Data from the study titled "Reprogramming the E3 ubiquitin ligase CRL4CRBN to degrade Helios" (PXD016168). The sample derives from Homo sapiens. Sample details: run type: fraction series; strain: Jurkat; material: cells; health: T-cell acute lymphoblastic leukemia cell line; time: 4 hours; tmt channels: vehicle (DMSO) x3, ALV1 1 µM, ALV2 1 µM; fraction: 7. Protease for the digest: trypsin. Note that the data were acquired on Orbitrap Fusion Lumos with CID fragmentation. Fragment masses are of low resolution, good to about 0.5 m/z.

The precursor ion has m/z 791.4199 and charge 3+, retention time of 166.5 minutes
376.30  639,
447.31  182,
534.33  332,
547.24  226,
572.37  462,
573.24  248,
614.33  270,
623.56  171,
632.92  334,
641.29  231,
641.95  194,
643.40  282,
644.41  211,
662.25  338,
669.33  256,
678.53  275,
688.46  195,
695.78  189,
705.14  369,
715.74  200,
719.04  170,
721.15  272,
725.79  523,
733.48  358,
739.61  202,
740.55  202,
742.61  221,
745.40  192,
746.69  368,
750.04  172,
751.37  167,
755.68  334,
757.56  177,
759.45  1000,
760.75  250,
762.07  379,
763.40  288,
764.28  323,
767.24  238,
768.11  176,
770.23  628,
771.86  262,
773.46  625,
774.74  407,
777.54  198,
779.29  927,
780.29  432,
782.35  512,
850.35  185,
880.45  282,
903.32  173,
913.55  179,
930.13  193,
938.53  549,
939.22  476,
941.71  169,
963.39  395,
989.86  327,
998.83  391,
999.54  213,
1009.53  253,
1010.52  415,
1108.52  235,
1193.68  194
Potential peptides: {"[TMT6plex]-LAVTSYTDIADLM[Oxidation]DAGNK[TMT6plex]": "90%"}
Modified residues: a TMT 6/10/11-plex tag on the N-terminus, oxidation on M13 and a TMT 6/10/11-plex tag on K18
Elemental formula: C97[13C]8H172N22[15N]2O35S
Theoretical neutral mass: 2371.2347 Da
Mass error: +1.3 ppm
Bonds covered: 7 of 17
Source protein: Kinesin-like protein KIF1B (KIF1B, O60333)
Taxon: Homo sapiens
Annotated peaks: 376.30 y1, 998.83 b17++, 733.48 y5, 632.92 b10++, 880.45 y6, 614.33 b4, 1108.52 y8, 547.24 y3, 1193.68 b9, 913.55 b15++